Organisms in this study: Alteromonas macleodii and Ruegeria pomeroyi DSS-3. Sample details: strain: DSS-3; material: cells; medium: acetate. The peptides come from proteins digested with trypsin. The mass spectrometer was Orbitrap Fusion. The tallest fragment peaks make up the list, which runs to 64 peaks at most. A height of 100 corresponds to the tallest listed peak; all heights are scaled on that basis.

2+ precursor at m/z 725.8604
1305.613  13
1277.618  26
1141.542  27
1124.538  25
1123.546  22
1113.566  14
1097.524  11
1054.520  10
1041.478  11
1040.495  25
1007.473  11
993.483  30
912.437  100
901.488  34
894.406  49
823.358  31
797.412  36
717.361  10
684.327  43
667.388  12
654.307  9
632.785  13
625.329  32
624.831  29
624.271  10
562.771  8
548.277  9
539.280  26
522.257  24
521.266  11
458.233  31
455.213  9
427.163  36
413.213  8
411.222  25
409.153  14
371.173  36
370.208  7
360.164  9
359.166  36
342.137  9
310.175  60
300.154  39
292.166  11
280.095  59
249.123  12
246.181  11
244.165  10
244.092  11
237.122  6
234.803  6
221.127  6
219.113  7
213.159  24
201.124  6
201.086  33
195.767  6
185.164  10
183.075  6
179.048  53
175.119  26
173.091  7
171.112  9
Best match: SDRVPEIDQTYK
Confidence in the match: very high, 99%
Close rivals: nothing close
Monoisotopic mass: 1449.7100 Da
Bond coverage: 8 of 11
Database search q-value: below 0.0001
Protein match: Cobaltochelatase subunit CobS (SPO2853, Q5LPJ5)
Protein's organism: Ruegeria pomeroyi
Marked peaks:
244.09  int. DQ
292.17  y2-H2O
310.18  y2
342.14  b3-NH3
359.17  b3
411.22  y3
455.21  int. PEID
458.23  b4
521.27  y4-H2O
522.26  y4-NH3
539.28  y4
624.83  y10²⁺
625.33  y10²⁺ isotope
654.31  y5
684.33  b6
797.41  b7
912.44  b8
993.48  y8
1040.50  b9
1141.54  b10